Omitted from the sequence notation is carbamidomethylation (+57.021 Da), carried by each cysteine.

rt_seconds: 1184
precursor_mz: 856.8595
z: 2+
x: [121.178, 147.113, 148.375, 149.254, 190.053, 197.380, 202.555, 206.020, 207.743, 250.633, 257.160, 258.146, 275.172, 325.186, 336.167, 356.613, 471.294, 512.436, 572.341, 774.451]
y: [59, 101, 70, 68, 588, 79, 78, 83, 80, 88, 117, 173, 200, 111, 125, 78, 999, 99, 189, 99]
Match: [Acetyl]-M[Oxidation]EGSGGDSGSM[Oxidation]ATPVQK (prob. 0.90)
PTMs: acetylation on the N-terminus, oxidation on M1 and oxidation on M11; Theoretical neutral mass: 1711.7029 Da; Precursor mass error: +0.9 ppm; Cleavages seen: 5 of 16; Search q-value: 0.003
Annotation: 147.11 (y1+) | 190.05 (b1+) | 257.16 (y2-H2O+) | 258.15 (y2-NH3+) | 275.17 (y2+) | 325.19 (PVQ internal) | 471.29 (y4+) | 572.34 (y5+)

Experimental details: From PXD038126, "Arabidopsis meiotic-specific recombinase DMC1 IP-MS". The sample comes from Arabidopsis thaliana. Peptides were generated by digestion with trypsin. The spectra come from Orbitrap Fusion Lumos, and fragmentation was by HCD.